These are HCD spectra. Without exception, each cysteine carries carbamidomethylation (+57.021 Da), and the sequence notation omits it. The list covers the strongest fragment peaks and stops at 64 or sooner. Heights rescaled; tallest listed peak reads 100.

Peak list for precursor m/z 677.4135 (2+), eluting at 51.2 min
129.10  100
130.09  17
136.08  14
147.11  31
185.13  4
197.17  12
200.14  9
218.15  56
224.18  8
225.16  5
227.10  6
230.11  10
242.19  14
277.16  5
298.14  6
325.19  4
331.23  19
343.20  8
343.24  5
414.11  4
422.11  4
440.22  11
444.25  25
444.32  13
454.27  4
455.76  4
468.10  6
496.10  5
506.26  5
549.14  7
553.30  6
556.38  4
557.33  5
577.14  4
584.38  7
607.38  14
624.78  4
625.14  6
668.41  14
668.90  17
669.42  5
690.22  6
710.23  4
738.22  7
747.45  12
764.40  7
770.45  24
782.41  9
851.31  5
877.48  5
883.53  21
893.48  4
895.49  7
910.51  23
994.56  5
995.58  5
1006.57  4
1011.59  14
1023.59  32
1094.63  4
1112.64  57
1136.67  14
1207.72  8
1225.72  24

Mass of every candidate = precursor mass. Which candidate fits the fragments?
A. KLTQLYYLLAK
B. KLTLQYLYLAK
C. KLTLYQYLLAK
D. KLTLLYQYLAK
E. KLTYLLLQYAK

Option A.

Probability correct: 99%
Interpreted peaks: y1-H2O at 129.10 | y9 at 1112.64 | y2 at 218.15 | b8 at 1023.59 | y1 at 147.11 | y6 at 770.45 | y10 at 1225.72 | b7 at 910.51 | y7 at 883.53 | y3 at 331.23 | y1-NH3 at 130.09 | precursor-NH3++ at 668.90 | b2 at 242.19 | b9 at 1136.67 | precursor-H2O++ at 668.41 | y5 at 607.38 | y8 at 1011.59 | Imm-Y at 136.08 | y4 at 444.32 | b6 at 747.45 | int LYY at 440.22 | int TQ at 230.11 | y2-H2O at 200.14 | int LTQ at 343.20 | b10 at 1207.72 | b2-H2O at 224.18 | b5 at 584.38 | int LYYL at 553.30 | b3 at 343.24 | b2-NH3 at 225.16 | int TQLY at 506.26 | int LY at 277.16 | y8-NH3 at 994.56 | int LTQ-H2O at 325.19 | b4-NH3 at 454.27 | int LA at 185.13 | b7++ at 455.76 | a5 at 556.38 | y9-H2O at 1094.63 | b7-NH3 at 893.48